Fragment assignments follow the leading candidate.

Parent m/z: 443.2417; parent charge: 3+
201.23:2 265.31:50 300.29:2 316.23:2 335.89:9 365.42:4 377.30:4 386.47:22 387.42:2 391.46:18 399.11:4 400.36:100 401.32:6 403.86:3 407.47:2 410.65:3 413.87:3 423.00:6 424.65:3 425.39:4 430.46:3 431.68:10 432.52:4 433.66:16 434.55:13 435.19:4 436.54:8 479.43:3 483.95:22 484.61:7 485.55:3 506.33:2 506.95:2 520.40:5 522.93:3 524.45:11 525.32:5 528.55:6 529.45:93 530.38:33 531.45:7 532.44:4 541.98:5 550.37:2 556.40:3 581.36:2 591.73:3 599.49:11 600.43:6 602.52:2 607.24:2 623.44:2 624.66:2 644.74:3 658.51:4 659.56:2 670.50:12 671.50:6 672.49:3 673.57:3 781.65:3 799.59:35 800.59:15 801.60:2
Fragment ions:
b(7)^2 400.36
y(5) 529.45
y(5)^2 265.31
b(7) 799.59
y(5) isotope 530.38
b(7)-H2O^2 391.46
b(7) isotope 800.59
b(6) 670.50
b(5) 599.49
b(6)^2 335.89
b(6) isotope 671.50
b(10)^2 541.98
y(7)^2 365.42
y(6) 658.51
y(9)^2 479.43
y(6) isotope 659.56
Candidate peptides:
  KELLDAEPGEVK, probability 0.99
PTMs: none
Monoisotopic mass: 1326.7031 Da
Precursor error: +0.1 ppm
Explained intensity: 62%
Bond coverage: 5 of 11
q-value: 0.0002
Observed mass: 1326.703 Da

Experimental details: In terms of species, the sample is from Selaginella moellendorffii. The proteins underwent trypsin digestion. The instrument used was Orbitrap Fusion Lumos. MS2 resolution: low (0.5 m/z tolerance).